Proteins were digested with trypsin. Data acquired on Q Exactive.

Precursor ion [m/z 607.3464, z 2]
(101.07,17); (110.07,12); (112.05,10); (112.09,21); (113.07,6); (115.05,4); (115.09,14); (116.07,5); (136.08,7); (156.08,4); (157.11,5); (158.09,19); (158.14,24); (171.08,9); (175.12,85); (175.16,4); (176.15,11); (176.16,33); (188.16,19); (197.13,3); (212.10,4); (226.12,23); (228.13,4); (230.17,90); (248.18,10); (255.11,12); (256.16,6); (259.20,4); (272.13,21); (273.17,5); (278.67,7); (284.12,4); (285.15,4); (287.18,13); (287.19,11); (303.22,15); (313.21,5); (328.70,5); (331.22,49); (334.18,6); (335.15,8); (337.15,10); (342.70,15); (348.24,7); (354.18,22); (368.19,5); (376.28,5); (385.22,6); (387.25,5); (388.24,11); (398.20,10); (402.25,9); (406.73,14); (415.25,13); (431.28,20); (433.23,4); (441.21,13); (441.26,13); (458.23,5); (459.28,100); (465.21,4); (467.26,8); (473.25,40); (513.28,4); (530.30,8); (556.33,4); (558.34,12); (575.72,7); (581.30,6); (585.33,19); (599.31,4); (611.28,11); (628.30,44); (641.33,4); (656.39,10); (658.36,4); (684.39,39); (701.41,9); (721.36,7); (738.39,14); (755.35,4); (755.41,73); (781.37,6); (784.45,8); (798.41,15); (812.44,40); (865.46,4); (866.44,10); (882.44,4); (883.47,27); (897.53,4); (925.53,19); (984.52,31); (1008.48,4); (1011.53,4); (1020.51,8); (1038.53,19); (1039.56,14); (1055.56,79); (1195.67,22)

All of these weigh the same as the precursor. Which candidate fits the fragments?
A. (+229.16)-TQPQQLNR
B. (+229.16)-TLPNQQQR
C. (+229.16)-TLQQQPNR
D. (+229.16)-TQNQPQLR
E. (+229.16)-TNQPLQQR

A.

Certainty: 0.99
Identified fragments: 101.07 -> imm(Q); 112.09 -> imm(R-NH3); 157.11 -> y1-H2O; 158.09 -> y1-NH3; 175.12 -> y1; 230.17 -> intact tag; 272.13 -> y2-NH3; 303.22 -> a1; 331.22 -> b1; 354.18 -> int(QPQ); 385.22 -> y3-NH3; 402.25 -> y3; 431.28 -> a2; 441.26 -> b2-H2O; 459.28 -> b2; 467.26 -> int(PQQL); 513.28 -> y4-NH3; 530.30 -> y4; 556.33 -> b3; 581.30 -> int(PQQLN); 641.33 -> y5-NH3; 656.39 -> a4; 658.36 -> y5; 684.39 -> b4; 738.39 -> y6-NH3; 755.41 -> y6; 784.45 -> a5; 812.44 -> b5; 866.44 -> y7-NH3; 883.47 -> y7; 897.53 -> a6; 925.53 -> b6